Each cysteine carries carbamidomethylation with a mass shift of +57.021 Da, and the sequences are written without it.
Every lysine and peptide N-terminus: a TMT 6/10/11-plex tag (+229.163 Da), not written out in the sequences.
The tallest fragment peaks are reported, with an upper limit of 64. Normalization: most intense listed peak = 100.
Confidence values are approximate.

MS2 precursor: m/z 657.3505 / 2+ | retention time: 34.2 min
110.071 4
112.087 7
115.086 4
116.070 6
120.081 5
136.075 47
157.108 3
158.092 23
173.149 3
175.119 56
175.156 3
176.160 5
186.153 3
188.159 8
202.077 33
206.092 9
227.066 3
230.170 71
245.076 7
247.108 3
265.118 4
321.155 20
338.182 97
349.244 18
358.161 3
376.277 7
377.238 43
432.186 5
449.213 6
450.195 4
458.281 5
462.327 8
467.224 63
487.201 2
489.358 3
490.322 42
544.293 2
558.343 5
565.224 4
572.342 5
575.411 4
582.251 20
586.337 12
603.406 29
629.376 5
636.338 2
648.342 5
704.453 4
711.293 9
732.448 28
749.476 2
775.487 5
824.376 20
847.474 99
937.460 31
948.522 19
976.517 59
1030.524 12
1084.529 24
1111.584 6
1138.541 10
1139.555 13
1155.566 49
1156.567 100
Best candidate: FLLEDEYR
Probability correct: 0.99
Modifications: only the fixed ones
Theoretical neutral mass: 1312.6866 Da
Error: -0.1 ppm
Matched intensity: 71%
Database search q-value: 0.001
Observed mass: 1312.686 Da
Stretches of unproven order: none
Annotated peaks:
847.474: b(5)
338.182: y(2)
230.170: tag ion
467.224: y(3)
976.517: b(6)
175.119: y(1)
136.075: immonium Y
377.238: b(1)
490.322: b(2)
937.460: y(7)
603.406: b(3)
732.448: b(4)
158.092: y(1)-NH3
321.155: y(2)-NH3
824.376: y(6)
582.251: y(4)
948.522: a(6)
349.244: a(1)
711.293: y(5)
462.327: a(2)
245.076: internal-ED
112.087: immonium R-NH3
449.213: y(3)-H2O
648.342: precursor-H2O^2+
120.081: immonium F
704.453: a(4)
565.224: y(4)-NH3
575.411: a(3)
450.195: y(3)-NH3
157.108: y(1)-H2O
358.161: internal-LED
227.066: internal-ED-H2O
487.201: internal-LEDE

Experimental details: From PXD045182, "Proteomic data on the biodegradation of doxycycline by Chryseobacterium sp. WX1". Biological source: Chryseobacterium sp. P567. The proteins had been digested by trypsin. Mass spectrometer: Orbitrap Exploris 480. Fragmentation method: HCD.